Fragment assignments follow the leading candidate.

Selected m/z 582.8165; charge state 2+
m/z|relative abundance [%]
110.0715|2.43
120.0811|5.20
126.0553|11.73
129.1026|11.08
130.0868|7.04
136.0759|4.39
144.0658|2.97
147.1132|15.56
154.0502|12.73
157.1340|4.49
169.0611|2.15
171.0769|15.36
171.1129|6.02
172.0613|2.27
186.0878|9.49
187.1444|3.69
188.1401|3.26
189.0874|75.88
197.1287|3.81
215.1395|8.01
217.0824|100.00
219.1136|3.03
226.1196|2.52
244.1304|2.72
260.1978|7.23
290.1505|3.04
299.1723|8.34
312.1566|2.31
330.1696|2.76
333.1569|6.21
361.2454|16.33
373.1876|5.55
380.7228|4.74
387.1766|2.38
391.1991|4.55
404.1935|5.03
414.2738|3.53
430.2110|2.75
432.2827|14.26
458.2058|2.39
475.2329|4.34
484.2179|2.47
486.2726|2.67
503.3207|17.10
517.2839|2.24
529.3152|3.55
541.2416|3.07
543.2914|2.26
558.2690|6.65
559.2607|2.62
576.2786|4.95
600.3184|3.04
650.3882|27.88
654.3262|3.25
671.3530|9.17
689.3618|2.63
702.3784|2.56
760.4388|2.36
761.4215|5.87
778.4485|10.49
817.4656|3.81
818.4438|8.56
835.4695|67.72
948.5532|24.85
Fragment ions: [(147.1132, "y1 +K"), (260.1978, "y2 +I"), (361.2454, "y3 +T"), (432.2827, "y4 +A"), (503.3207, "y5 +A"), (650.3882, "y6 +F"), (778.4485, "y7 +Q"), (835.4695, "y8 +G"), (948.5532, "y9 +I"), (217.0824, "b2 +SE"), (330.1696, "b3 +I"), (129.1026, "y1-H2O"), (130.0868, "y1-NH3"), (414.2738, "y4-H2O"), (760.4388, "y7-H2O"), (761.4215, "y7-NH3"), (380.7228, "y7-H2O²⁺"), (817.4656, "y8-H2O"), (818.4438, "y8-NH3"), (312.1566, "b3-H2O"), (189.0874, "a2"), (171.1129, "internal IG"), (186.0878, "internal GQ"), (187.1444, "internal TI-CO"), (197.1287, "internal TI-H2O"), (215.1395, "internal TI"), (219.1136, "internal FA"), (226.1196, "internal AAT-H2O"), (244.1304, "internal AAT"), (290.1505, "internal FAA"), (299.1723, "internal IGQ"), (333.1569, "internal GQF"), (391.1991, "internal FAAT"), (404.1935, "internal GQFA"), (120.0811, "imm F")]
Best hit: SEIGQFAATIK, probability 99%
PTMs: none | Formula: C52H85N13O17 | Precursor mass error: -0.2 ppm | Intensity explained: 79% | Cleavages seen: 9 of 10 | Residues whose order the peaks leave open: S1-E2

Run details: The sample originates from Triticum aestivum. Recorded for this sample: material: protoplasts; genotype: transient expression of TaSGT1-GFP; treatment: bait TaSGT1-GFP; time: 16 h after transfection; extract: immunoprecipitation eluate. Protein cleavage by trypsin. Fragmentation type: HCD.